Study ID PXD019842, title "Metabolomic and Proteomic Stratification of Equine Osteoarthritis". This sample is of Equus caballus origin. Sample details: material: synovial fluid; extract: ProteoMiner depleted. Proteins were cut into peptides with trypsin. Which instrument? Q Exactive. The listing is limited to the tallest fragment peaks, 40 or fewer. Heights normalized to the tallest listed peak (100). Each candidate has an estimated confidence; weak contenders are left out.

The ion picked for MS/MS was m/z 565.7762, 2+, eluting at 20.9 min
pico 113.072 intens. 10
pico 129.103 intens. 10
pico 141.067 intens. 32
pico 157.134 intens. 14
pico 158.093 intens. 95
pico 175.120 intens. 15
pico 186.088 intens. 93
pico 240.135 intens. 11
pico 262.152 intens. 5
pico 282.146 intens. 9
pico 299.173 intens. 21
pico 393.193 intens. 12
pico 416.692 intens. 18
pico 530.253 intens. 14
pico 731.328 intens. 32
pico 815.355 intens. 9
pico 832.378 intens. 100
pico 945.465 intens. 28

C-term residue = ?
R = arginine.

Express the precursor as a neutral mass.
1129.538 Da [(m/z − 1.00728) × 2].

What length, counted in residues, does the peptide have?
Length: 10 residues.

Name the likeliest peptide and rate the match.
NAITSNHMSR, probability 99%

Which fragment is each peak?
a2 158.09; y1 175.12; b2 186.09; y2 262.15; b3-NH3 282.15; b3 299.17; y3 393.19; y7^2 416.69; y4 530.25; y6 731.33; y7-NH3 815.36; y7 832.38; y8 945.47

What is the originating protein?
Complement factor H (CFH, F6ZQ77), residues 1011 to 1020.